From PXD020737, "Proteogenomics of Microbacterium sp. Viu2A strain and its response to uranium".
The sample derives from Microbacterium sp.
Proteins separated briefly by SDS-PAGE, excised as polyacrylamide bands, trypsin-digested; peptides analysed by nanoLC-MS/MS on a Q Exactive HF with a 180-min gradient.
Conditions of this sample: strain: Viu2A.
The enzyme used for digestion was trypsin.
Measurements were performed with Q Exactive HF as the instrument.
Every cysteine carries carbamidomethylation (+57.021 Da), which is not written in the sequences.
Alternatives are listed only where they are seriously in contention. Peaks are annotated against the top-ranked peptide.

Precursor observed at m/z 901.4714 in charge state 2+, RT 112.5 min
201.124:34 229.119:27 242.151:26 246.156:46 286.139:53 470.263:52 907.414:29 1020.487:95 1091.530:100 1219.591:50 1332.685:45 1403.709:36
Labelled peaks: 201.12 -> a2, 229.12 -> b2, 242.15 -> internal LQ, 246.16 -> y2, 286.14 -> b3, 470.26 -> b5, 907.41 -> y8, 1020.49 -> y9, 1091.53 -> y10, 1219.59 -> y11, 1332.69 -> y12, 1403.71 -> y13
Proposed peptides:
  DLGLALQAIEQTSTDAR 99%
PTMs: none | Chemical formula: C75H128N22O29 | Theoretical neutral mass: 1800.9218 Da | Cleavages seen: 9 of 16 | Precursor neutral mass: 1800.928 Da | Order taken from the database: D1-L2, E10-D15, A16-R17